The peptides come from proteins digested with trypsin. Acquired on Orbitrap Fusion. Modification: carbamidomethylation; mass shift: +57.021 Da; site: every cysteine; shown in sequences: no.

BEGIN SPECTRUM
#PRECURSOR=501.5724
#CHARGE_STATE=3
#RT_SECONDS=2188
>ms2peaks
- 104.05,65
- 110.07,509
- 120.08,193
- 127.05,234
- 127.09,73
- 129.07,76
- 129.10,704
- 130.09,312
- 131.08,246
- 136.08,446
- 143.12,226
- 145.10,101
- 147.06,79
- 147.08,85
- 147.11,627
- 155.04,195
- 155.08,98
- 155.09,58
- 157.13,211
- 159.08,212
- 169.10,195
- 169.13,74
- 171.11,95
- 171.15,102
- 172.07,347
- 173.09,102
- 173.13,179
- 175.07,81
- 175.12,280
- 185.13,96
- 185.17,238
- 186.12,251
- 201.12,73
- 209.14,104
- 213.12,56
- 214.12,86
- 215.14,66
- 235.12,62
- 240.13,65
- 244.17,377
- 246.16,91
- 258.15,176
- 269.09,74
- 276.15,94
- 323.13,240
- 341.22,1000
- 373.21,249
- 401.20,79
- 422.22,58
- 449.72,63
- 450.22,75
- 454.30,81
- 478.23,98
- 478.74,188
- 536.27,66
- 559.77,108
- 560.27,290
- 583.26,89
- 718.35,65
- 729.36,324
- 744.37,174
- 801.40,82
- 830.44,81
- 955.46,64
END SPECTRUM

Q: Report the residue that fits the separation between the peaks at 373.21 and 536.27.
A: The observed gap, 163.06, agrees with the residue mass of tyrosine (Y), 163.06.

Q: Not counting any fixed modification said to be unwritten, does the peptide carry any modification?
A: No modifications to list.

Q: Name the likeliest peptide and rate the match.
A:
* GNNVYGPHQYPEK - 0.99

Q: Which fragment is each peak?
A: 147.11 y1, 276.15 y2, 373.21 y3, 536.27 y4, 401.20 y6++, 449.72 y7++, 955.46 y8, 478.23 y8++, 559.77 y9++, 172.07 b2, 129.10 y1-H2O, 130.09 y1-NH3, 258.15 y2-H2O, 155.04 b2-NH3, 269.09 b3-NH3, 110.07 H immonium, 136.08 Y immonium

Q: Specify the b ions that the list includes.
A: b2.